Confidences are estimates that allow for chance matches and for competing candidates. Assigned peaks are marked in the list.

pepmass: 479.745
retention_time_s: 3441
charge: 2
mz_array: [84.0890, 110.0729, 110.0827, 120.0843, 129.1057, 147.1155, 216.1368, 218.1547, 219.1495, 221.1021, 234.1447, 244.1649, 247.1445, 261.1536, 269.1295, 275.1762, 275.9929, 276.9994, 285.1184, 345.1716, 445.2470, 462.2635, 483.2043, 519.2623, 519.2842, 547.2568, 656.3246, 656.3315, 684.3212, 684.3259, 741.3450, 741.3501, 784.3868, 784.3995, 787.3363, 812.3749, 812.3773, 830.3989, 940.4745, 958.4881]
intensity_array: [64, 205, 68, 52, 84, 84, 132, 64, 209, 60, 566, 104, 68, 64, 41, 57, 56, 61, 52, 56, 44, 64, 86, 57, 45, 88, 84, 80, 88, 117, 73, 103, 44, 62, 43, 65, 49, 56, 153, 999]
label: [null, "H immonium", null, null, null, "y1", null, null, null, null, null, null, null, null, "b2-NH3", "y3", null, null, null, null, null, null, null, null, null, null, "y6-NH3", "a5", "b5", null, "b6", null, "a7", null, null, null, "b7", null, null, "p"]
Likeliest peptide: ERGFH[Carbamidomethyl]GAK (15%) or E[Carbamidomethyl]RGFHGAK (10%) or [Carbamidomethyl]-ERGFHGAK (10%)
The site of the modification is ambiguous.
Neutral mass: 957.475 Da

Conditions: Sample conditions: organism: Helicobacter pylori. Cleavage enzyme: trypsin.